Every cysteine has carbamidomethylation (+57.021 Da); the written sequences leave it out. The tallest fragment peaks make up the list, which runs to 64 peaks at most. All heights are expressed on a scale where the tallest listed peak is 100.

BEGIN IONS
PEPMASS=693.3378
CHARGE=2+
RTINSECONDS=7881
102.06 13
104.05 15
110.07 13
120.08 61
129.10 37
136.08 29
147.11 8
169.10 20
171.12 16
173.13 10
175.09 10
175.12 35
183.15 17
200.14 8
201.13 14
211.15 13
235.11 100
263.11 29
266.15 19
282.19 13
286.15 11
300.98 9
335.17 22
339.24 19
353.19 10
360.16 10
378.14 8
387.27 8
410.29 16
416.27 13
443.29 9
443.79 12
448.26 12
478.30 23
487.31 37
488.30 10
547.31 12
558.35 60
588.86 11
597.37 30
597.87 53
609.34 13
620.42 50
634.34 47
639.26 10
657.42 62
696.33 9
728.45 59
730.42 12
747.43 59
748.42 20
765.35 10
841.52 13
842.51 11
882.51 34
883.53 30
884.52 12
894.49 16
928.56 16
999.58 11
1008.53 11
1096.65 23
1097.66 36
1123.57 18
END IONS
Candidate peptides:
- DFDNFISCLVR, 0.99
Theoretical neutral mass: 1384.6445 Da
Mass error: +11.9 ppm
Explained intensity: 28%
Bonds covered: 8 of 10
Protein match: Calpain small subunit 1 (CAPNS1, P04632)
Location: 225-235
Species: Homo sapiens
Observed mass: 1384.661 Da
Specificity: one end was not made by the enzyme
Order not shown by the fragments: D1-F2, L9-V10
Assigned peaks:
mz,ion
175.12,y1+
387.27,y3+
547.31,y4+
634.34,y5+
747.43,y6+
894.49,y7+
1008.53,y8+
1123.57,y9+
263.11,b2+
639.26,b5+
235.11,a2+
120.08,immonium F

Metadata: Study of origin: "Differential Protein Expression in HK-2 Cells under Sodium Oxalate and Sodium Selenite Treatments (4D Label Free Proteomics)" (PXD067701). Source species: Homo sapiens. Peptides were generated by digestion with trypsin. Recorded with HCD fragmentation (instrument: Q Exactive).